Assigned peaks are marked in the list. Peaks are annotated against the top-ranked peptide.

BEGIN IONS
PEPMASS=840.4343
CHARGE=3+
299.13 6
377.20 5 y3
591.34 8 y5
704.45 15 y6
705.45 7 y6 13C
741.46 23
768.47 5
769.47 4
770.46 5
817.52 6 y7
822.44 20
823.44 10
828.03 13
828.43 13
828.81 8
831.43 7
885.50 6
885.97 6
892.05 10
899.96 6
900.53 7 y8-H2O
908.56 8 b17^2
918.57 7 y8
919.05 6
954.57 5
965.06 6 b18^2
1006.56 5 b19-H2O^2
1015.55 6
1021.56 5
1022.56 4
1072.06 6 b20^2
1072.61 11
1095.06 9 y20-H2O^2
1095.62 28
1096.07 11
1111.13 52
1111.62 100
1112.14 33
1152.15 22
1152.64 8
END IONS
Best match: NVVDGVAHIYASFNNTIITISDR (confidence 90%)
PTMs: none
Monoisotopic mass: 2518.2816 Da
Precursor error: -0.2 ppm
Share of listed intensity explained: 17%
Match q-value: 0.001
Observed mass: 2518.281 Da
Residues the ladder does not order: N1-N15, T19-I20, S21-R23

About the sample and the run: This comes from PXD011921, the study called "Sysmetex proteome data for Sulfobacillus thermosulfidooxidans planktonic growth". Conditions of this sample: organism: Sulfobacillus thermosulfidooxidans; strain: DSM 9293; genome: GCF_900176145.1; material: planktonic cells. Cleaved with trypsin. The spectra were recorded on LTQ Orbitrap Elite. Fragments were measured at unit resolution, so match them within 0.5 m/z.